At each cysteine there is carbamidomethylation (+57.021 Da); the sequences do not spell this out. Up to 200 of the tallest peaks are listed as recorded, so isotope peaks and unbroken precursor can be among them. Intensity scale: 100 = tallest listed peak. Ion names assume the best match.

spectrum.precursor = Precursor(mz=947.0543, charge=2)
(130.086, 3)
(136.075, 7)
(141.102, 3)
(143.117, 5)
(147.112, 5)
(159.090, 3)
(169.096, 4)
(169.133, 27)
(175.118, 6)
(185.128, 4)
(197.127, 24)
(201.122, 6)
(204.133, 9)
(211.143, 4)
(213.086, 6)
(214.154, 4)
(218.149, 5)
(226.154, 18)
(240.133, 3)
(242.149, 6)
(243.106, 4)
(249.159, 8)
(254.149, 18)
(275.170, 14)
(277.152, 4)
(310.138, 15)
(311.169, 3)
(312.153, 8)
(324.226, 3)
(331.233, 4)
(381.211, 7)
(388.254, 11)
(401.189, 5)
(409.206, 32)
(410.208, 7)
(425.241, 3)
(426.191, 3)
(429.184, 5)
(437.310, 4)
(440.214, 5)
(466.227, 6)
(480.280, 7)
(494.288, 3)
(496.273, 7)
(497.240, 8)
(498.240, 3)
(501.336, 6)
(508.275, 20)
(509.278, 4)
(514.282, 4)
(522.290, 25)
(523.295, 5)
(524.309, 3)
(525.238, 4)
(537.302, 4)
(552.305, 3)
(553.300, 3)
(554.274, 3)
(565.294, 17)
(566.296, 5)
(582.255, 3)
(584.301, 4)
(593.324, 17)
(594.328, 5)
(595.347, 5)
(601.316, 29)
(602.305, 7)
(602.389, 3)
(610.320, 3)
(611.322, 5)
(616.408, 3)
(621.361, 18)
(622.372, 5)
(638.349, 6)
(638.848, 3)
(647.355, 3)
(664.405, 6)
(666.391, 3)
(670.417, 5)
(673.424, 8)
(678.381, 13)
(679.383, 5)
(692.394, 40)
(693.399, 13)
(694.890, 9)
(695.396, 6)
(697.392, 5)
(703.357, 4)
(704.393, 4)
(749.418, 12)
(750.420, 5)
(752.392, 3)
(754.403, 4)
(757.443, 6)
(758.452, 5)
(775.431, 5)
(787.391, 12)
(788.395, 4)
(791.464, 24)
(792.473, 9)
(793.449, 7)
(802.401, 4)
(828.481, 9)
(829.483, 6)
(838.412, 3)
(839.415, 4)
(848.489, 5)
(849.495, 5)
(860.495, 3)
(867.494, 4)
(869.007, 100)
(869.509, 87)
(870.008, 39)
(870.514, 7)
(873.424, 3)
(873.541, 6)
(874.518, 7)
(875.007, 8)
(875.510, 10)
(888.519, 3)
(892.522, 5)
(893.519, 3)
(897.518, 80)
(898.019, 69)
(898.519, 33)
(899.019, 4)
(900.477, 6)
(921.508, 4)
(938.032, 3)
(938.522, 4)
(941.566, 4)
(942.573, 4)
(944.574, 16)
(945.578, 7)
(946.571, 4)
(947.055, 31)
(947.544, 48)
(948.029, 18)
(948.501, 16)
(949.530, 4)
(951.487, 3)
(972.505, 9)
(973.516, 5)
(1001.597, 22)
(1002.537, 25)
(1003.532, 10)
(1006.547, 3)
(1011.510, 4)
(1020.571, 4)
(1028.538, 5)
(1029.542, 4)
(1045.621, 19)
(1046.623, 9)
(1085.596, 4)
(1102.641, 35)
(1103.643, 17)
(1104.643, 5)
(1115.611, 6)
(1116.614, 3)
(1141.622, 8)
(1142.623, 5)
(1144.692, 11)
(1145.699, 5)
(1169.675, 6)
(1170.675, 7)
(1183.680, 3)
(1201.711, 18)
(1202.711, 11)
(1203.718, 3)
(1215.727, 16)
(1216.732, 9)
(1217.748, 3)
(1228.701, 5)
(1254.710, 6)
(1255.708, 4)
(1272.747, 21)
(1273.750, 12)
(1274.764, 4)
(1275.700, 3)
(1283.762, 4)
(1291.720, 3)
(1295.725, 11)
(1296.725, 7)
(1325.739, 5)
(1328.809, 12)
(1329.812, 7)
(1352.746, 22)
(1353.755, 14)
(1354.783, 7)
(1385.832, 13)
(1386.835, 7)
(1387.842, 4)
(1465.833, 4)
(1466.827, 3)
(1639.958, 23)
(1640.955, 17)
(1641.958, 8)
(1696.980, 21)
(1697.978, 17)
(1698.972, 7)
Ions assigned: none
Sequences that fit: unassigned
Neutral mass: 1892.094 Da

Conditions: The proteins underwent trypsin digestion. Recorded with HCD fragmentation (instrument: Q Exactive).